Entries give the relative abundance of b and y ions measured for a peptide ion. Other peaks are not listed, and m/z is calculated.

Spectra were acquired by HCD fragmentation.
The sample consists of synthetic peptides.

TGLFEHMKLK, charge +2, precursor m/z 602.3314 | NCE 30
147.113|91 = y1
159.076|33 = b2
260.197|57 = y2
272.160|62 = b3
388.292|23 = y3
466.755|51 = y7(2+)
519.332|31 = y4
523.297|43 = y8(2+)
529.279|10 = b9(2+)
551.807|49 = y9(2+)
656.391|61 = y5
685.330|18 = b6
785.434|61 = y6
816.371|34 = b7
932.502|100 = y7
944.466|37 = b8
1045.586|10 = y8
1057.550|28 = b9

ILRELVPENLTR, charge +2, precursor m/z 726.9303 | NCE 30
175.119|61 = y1
227.175|5 = b2
276.167|7 = y2
383.277|19 = b3
503.294|45 = y4
512.319|20 = b4
532.809|6 = b9(2+)
613.846|7 = y10(2+)
625.403|10 = b5
670.388|7 = y11(2+)
724.472|71 = b6
729.389|100 = y6
828.457|27 = y7
941.541|26 = y8
950.567|42 = b8
1064.610|13 = b9
1070.584|40 = y9
1278.742|24 = b11

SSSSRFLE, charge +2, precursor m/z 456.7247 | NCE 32
148.060|28 = y1
175.071|24 = b2
261.145|4 = y2
505.237|14 = b5
564.314|6 = y4
651.346|26 = y5
652.305|14 = b6
738.378|100 = y6
765.389|9 = b7
825.410|16 = y7

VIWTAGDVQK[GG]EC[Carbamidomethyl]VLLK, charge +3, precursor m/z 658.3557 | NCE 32
147.113|81 = y1
213.160|99 = b2
260.197|74 = y2
373.281|62 = y3
399.239|12 = b3
472.349|12 = y4
500.287|5 = b4
502.284|14 = y7(2+)
566.313|18 = y8(2+)
615.847|35 = y9(2+)
632.380|58 = y5
673.361|11 = y10(2+)
701.872|46 = y11(2+)
737.390|83 = y12(2+)
761.423|95 = y6
787.914|89 = y13(2+)
880.954|89 = y14(2+)
1003.560|100 = y7
1131.619|64 = y8
1230.688|24 = y9
1345.714|14 = y10
1402.736|44 = y11
1473.773|33 = y12
1574.821|12 = y13

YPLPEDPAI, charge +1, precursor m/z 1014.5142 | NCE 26
261.123|5 = b2
300.192|17 = y3
374.207|11 = b3
415.219|11 = y4
600.303|11 = b5
641.314|94 = y6
715.330|100 = b6
754.398|12 = y7
851.451|5 = y8
883.420|11 = b8

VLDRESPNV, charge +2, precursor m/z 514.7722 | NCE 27
118.086|14 = y1
213.160|27 = b2
232.129|5 = y2
328.187|3 = b3
329.182|42 = y3
350.685|6 = b6(2+)
399.211|17 = b7(2+)
416.214|5 = y4
456.233|38 = b8(2+)
465.238|3 = y8(2+)
484.288|3 = b4
613.330|10 = b5
700.362|100 = b6
701.358|32 = y6
816.385|65 = y7
911.458|66 = b8
929.469|25 = y8

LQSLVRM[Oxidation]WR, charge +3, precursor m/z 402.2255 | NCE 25
175.119|1 = y1
242.150|9 = b2
332.671|1 = y4(2+)
382.205|2 = y5(2+)
438.747|4 = y6(2+)
482.263|100 = y7(2+)
546.293|65 = y8(2+)

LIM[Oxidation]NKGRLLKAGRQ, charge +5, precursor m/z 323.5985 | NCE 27
147.076|6 = y1
216.122|12 = y4(2+)
227.175|3 = b2
280.169|8 = y5(2+)
303.178|13 = y2
333.545|20 = y9(3+)
360.199|55 = y3
393.253|5 = y7(2+)
414.258|53 = y11(3+)
415.239|14 = b7(2+)
431.236|100 = y4
463.270|100 = y12(3+)
499.815|73 = y9(2+)
559.331|23 = y5
563.862|52 = y10(2+)
620.883|19 = y11(2+)
672.415|3 = y6
785.499|2 = y7
829.471|3 = b7
1387.795|2 = y12

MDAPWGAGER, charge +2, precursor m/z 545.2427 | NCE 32
175.119|10 = y1
247.075|66 = b2
318.112|21 = b3
338.164|2 = y6(2+)
361.183|7 = y3
386.690|99 = y7(2+)
415.165|2 = b4
422.209|13 = y8(2+)
432.220|6 = y4
489.242|67 = y5
675.321|62 = y6
772.374|100 = y7
843.411|30 = y8
958.438|26 = y9

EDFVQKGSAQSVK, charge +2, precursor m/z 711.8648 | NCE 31
147.113|31 = y1
245.077|48 = b2
246.181|15 = y2
333.213|22 = y3
392.145|85 = b3
402.732|5 = y8(2+)
461.272|9 = y4
466.762|13 = y9(2+)
491.214|24 = b4
516.296|19 = y10(2+)
532.309|5 = y5
589.830|78 = y11(2+)
619.341|8 = y6
647.344|22 = y12(2+)
676.362|100 = y7
804.457|70 = y8
932.516|60 = y9
962.458|7 = b9
1031.584|21 = y10
1177.548|5 = b11